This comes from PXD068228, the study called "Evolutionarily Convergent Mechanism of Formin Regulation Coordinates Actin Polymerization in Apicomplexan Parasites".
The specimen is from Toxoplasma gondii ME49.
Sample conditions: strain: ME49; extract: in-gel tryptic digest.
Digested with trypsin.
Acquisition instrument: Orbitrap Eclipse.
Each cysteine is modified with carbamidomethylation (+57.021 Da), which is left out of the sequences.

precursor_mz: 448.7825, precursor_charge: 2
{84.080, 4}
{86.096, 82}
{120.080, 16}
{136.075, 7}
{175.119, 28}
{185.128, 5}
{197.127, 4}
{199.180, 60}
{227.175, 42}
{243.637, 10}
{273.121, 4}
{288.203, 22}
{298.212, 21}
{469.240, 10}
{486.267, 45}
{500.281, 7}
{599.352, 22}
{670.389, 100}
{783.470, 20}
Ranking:
#1 LLALPVDR [highly likely]
Molecular formula: C41H73N11O11; Calculated mass: 895.5491 Da; Bond coverage: 5 of 7; Order not fixed by the main ion series: P5-D7
Ions assigned: imm(L/I) (86.10), y1 (175.12), internal LA (185.13), internal PV (197.13), a2 (199.18), b2 (227.18), y4^2 (243.64), y2-NH3 (273.12), b3 (298.21), y4-NH3 (469.24), y4 (486.27), y5 (599.35), y6 (670.39), y7 (783.47)